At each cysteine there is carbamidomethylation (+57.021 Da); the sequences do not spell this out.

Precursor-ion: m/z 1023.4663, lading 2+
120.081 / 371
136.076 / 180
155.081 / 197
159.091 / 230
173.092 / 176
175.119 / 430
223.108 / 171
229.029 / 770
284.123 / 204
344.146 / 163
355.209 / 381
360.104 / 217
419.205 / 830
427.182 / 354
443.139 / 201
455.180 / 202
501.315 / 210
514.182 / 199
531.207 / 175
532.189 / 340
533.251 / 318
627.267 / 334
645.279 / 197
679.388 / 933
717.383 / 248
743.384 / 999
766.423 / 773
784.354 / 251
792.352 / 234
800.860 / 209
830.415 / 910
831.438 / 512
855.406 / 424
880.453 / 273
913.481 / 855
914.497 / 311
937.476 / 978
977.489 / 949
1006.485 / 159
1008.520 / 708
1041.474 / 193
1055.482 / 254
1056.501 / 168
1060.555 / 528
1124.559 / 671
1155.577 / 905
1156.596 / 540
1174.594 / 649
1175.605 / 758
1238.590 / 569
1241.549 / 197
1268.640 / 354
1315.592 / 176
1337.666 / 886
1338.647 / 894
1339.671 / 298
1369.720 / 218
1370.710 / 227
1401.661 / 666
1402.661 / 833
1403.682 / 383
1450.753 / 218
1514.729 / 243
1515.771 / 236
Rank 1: ATEN(+0.98)DIYNFFSPLNPM(+15.99)R
Estimated probability: 0.80
Next best: ATEN(+0.98)DIYNFFSPLNP(+15.99)MR (prob. 0.15)
Protein's organism: Homo sapiens
Fragment ions for the leading candidate:
120.081 / 371 immonium F
136.076 / 180 immonium Y
155.081 / 197 b2-H2O
159.091 / 230 ?
173.092 / 176 b2
175.119 / 430 y1
223.108 / 171 ?
229.029 / 770 ?
284.123 / 204 b3-H2O
344.146 / 163 int N(+0.98)DI
355.209 / 381 y3-CH4SO
360.104 / 217 int EN(+0.98)D
419.205 / 830 y3
427.182 / 354 ?
443.139 / 201 ?
455.180 / 202 ?
501.315 / 210 ?
514.182 / 199 b5-H2O
531.207 / 175 ?
532.189 / 340 b5
533.251 / 318 y4
627.267 / 334 b6-H2O
645.279 / 197 b6
679.388 / 933 y6-CH4SO
717.383 / 248 ?
743.384 / 999 y6
766.423 / 773 y7-CH4SO
784.354 / 251 ?
792.352 / 234 ?
800.860 / 209 ?
830.415 / 910 y7
831.438 / 512 ?
855.406 / 424 ?
880.453 / 273 ?
913.481 / 855 ?
914.497 / 311 ?
937.476 / 978 ?
977.489 / 949 y8
1006.485 / 159 ?
1008.520 / 708 ?
1041.474 / 193 ?
1055.482 / 254 ?
1056.501 / 168 ?
1060.555 / 528 y9-CH4SO
1124.559 / 671 y9
1155.577 / 905 ?
1156.596 / 540 ?
1174.594 / 649 y10-CH4SO
1175.605 / 758 y10-CH4SO iso1
1238.590 / 569 y10
1241.549 / 197 ?
1268.640 / 354 ?
1315.592 / 176 ?
1337.666 / 886 y11-CH4SO
1338.647 / 894 ?
1339.671 / 298 ?
1369.720 / 218 ?
1370.710 / 227 ?
1401.661 / 666 y11
1402.661 / 833 y11 iso1
1403.682 / 383 ?
1450.753 / 218 y12-CH4SO
1514.729 / 243 y12
1515.771 / 236 ?

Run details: Sample from Homo sapiens. Conditions of this sample: material: frontal cortex; clinical group: Alzheimer's disease. The enzyme used for digestion was trypsin. The peptide ions were fragmented by HCD; the mass spectrometer was Orbitrap Eclipse.